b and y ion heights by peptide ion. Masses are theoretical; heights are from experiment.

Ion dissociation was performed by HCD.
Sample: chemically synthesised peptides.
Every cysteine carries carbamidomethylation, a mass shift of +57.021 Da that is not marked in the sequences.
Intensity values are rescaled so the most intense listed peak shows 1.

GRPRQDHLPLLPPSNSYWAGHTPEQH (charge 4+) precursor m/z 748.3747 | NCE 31
642.370: 1.00 [b11(2+)]
156.077: 0.47 [y1]
510.231: 0.47 [y4]
355.688: 0.45 [b6(2+)]
965.008: 0.33 [b17(2+)]
805.359: 0.24 [y7]
854.379: 0.23 [y15(2+)]
585.828: 0.23 [b10(2+)]
876.396: 0.21 [y8]
710.369: 0.20 [b6]
611.278: 0.18 [y5]
480.760: 0.16 [b8(2+)]
1122.077: 0.15 [b20(2+)]
883.476: 0.14 [b16(2+)]
839.960: 0.13 [b15(2+)]
1062.475: 0.12 [y9]
531.741: 0.10 [y9(2+)]
782.939: 0.10 [b14(2+)]
903.121: 0.09 [b24(3+)]
424.218: 0.08 [b7(2+)]
827.756: 0.07 [b22(3+)]
284.135: 0.07 [y2]
794.073: 0.07 [b21(3+)]
374.672: 0.07 [y6(2+)]
438.702: 0.06 [y8(2+)]
589.320: 0.06 [b16(3+)]
1093.566: 0.06 [b19(2+)]
529.286: 0.06 [b9(2+)]
1015.990: 0.06 [y18(2+)]
1283.733: 0.05 [b11]
690.897: 0.05 [b12(2+)]
705.701: 0.05 [b18(3+)]
1190.607: 0.05 [b21(2+)]
945.807: 0.04 [b25(3+)]
428.583: 0.04 [b11(3+)]
1225.538: 0.04 [y10]
613.273: 0.04 [y10(2+)]
403.183: 0.03 [y7(2+)]
1241.130: 0.03 [b22(2+)]

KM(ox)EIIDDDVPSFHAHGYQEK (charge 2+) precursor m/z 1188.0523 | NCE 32
1300.607: 1.00 [y11]
761.358: 0.36 [y6]
624.299: 0.33 [y5]
1399.675: 0.32 [y12]
832.395: 0.31 [y7]
1075.498: 0.26 [b9]
969.454: 0.25 [y8]
1744.756: 0.24 [y15]
976.429: 0.23 [b8]
1857.840: 0.18 [y16]
1629.729: 0.17 [y14]
518.264: 0.16 [b4]
746.375: 0.16 [b6]
1514.702: 0.13 [y13]
404.214: 0.12 [y3]
986.449: 0.11 [b17(2+)]
1050.478: 0.11 [b18(2+)]
1050.487: 0.11 [y18(2+)]

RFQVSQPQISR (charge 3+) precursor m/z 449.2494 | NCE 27
600.346: 1.00 [y5]
300.677: 0.41 [y5(2+)]
432.235: 0.31 [b3]
531.304: 0.24 [b4]
746.394: 0.23 [b6]
503.294: 0.17 [y4]
375.235: 0.14 [y3]
618.336: 0.14 [b5]
309.672: 0.07 [b5(2+)]
262.151: 0.06 [y2]
175.119: 0.05 [y1]
216.621: 0.05 [b3(2+)]
728.405: 0.05 [y6]
304.177: 0.04 [b2]
815.437: 0.03 [y7]
266.156: 0.02 [b4(2+)]
373.701: 0.01 [b6(2+)]
422.227: 0.01 [b7(2+)]
971.506: 0.01 [b8]